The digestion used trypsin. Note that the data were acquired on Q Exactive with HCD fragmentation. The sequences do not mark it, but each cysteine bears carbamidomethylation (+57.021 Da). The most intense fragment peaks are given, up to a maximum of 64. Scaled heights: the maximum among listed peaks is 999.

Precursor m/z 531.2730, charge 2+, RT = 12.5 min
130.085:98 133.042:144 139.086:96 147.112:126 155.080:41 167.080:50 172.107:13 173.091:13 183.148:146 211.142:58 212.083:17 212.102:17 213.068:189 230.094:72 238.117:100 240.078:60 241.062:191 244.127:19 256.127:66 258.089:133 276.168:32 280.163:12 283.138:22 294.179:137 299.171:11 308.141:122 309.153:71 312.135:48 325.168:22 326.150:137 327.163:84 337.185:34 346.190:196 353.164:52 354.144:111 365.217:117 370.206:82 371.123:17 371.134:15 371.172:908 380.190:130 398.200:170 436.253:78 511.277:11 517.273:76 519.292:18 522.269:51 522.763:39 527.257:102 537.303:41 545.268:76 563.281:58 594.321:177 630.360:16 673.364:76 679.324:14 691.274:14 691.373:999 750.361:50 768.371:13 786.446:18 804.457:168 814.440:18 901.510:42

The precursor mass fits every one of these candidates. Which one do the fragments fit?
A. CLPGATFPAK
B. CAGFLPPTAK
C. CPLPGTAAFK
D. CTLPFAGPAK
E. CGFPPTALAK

Answer: C

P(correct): 0.99
Interpreted peaks: 130.085 -> y1-NH3+ | 133.042 -> a1+ | 147.112 -> y1+ | 155.080 -> internal-PG | 173.091 -> internal-TA | 183.148 -> internal-PL-CO | 211.142 -> internal-PL | 230.094 -> a2+ | 238.117 -> internal-PGT-H2O | 240.078 -> b2-H2O+ | 244.127 -> internal-TAA | 256.127 -> internal-PGT | 258.089 -> b2+ | 276.168 -> y2-H2O+ | 294.179 -> y2+ | 327.163 -> internal-PGTA | 337.185 -> y7-H2O++ | 346.190 -> y7++ | 353.164 -> b3-H2O+ | 365.217 -> y3+ | 371.172 -> b3+ | 398.200 -> internal-PGTAA | 436.253 -> y4+ | 519.292 -> y5-H2O+ | 522.269 -> p-H2O++ | 522.763 -> p-NH3++ | 537.303 -> y5+ | 545.268 -> internal-PGTAAF | 594.321 -> y6+ | 673.364 -> y7-H2O+ | 679.324 -> b7-H2O+ | 691.373 -> y7+ | 750.361 -> b8-H2O+ | 768.371 -> b8+ | 786.446 -> y8-H2O+ | 804.457 -> y8+ | 901.510 -> y9+